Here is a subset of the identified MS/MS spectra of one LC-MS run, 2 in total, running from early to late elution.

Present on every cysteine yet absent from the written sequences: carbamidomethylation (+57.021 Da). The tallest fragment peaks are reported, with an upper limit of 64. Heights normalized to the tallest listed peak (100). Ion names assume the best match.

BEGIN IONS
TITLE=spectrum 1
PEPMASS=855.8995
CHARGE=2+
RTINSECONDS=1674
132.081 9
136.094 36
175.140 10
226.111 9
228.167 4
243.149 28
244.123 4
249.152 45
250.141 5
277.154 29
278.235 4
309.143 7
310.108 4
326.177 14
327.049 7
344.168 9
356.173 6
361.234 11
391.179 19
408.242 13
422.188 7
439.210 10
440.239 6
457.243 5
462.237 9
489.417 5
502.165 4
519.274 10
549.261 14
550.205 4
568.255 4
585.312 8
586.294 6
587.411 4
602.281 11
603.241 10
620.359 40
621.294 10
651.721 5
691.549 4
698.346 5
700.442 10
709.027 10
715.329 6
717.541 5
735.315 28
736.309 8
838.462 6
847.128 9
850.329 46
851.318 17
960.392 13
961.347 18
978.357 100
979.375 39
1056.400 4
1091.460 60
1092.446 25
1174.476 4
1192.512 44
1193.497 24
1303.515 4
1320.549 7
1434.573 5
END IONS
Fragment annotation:
| m/z | ion |
|---|---|
| 462.237 | y4 |
| 549.261 | y5 |
| 735.315 | y7 |
| 277.154 | b2 |
| 960.392 | y9-18 |
| 602.281 | b5-18 |
Leading candidate: YLNQTIQDDASTGER, probable
Formula: C70H111N21O29 | Residues the ladder does not order: Y1-L2, N3-D8, D9-A10, T12-R15

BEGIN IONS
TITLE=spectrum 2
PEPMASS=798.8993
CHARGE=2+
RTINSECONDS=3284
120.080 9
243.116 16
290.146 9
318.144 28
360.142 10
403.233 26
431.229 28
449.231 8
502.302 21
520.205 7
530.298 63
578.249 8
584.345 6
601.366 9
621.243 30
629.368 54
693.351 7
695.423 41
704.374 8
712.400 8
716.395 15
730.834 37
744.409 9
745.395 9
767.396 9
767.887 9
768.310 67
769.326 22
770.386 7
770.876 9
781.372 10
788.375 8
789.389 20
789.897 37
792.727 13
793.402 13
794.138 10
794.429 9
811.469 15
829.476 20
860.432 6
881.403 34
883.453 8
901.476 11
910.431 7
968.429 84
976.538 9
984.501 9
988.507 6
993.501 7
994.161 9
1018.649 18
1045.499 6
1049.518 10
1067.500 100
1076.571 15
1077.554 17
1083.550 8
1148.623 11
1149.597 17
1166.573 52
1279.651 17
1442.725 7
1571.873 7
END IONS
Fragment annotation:
| m/z | ion |
|---|---|
| 290.146 | y2 |
| 520.205 | y4 |
| 621.243 | y5 |
| 768.310 | y6 |
| 881.403 | y7 |
| 968.429 | y8 |
| 1067.500 | y9 |
| 1166.573 | y10 |
| 1279.651 | y11 |
| 1442.725 | y12 |
| 770.386 | y13^2+ |
| 318.144 | b3 |
| 431.229 | b4 |
| 530.298 | b5 |
| 629.368 | b6 |
| 716.395 | b7 |
| 829.476 | b8 |
| 976.538 | b9 |
| 811.469 | b8-18 |
| 403.233 | a4 |
| 502.302 | a5 |
| 601.366 | a6 |
| 789.897 | parent-18^2+ |
| 120.080 | immonium F |
Leading candidate: GPYLVVSLFTDDDR, secure
Formula: C72H109N17O24 | Residues the ladder does not order: D13-R14

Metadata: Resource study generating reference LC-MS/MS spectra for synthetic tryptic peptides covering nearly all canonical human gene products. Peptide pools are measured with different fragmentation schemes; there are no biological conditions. Sample details: run type: standard. Fragmentation technique: HCD. No biological sample was used; the peptides were synthesised.